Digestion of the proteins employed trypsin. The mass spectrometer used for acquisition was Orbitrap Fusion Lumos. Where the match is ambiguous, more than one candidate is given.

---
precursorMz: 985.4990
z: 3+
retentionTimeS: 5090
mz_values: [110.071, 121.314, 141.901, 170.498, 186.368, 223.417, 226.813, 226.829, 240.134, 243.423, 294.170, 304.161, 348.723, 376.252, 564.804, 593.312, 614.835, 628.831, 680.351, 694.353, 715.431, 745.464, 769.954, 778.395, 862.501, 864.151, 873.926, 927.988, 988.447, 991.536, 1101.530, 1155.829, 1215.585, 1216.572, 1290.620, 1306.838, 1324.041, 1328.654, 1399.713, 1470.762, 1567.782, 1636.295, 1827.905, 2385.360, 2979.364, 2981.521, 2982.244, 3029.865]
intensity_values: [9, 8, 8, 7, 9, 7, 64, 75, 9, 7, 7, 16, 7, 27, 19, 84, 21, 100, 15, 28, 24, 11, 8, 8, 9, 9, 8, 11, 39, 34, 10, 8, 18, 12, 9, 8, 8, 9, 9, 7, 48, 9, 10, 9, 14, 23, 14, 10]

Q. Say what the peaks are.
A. y2 at 304.16, y8 at 988.45, y9 at 1101.53, y10 at 1215.59, y11 at 1328.65, y12 at 1399.71, y13 at 1470.76, y14 at 1567.78, b1 at 376.25, b4 at 715.43, b5 at 862.50, b6 at 991.54, b7^2 at 564.80, b8^2 at 593.31, b9^2 at 628.83, b10^2 at 694.35, b12^2 at 778.40, int. PAA at 240.13, immonium H at 110.07

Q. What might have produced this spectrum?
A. [TMTpro]-APIEFEHGAMPAAINLPLMNNDER
Confidence: confident

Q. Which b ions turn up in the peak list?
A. b1, b4, b5, b6, b7, b8, b9, b10 and b12.